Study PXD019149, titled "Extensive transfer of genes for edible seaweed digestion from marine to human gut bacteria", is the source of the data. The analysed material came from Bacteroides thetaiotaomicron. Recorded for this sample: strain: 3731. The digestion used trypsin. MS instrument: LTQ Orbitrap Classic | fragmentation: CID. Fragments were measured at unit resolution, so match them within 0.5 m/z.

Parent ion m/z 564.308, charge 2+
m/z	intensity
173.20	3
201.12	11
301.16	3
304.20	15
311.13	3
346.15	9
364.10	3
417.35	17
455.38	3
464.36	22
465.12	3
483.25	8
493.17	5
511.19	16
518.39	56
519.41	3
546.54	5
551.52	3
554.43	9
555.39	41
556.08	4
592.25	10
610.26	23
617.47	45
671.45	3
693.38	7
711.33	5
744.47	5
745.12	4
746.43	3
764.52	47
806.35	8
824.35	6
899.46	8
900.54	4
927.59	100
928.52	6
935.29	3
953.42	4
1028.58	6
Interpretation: VTYFVTLER (high, 99%)
PTMs: none | Molecular formula: C53H82N12O15 | Calculated mass: 1126.6023 Da | Share of listed intensity explained: 89% | Cleavages seen: 8 of 8 | Stretches of unproven order: none
Annotation:
mz,ion
304.20,y2
417.35,y3
518.39,y4
617.47,y5
764.52,y6
927.59,y7
464.36,y7²⁺
1028.58,y8
201.12,b2
364.10,b3
511.19,b4
610.26,b5
711.33,b6
824.35,b7
953.42,b8
746.43,y6-H2O
346.15,b3-H2O
493.17,b4-H2O
592.25,b5-H2O
693.38,b6-H2O
806.35,b7-H2O
173.20,a2
483.25,a4
555.39,p-H2O²⁺
519.41,y4 M+1
928.52,y7 M+1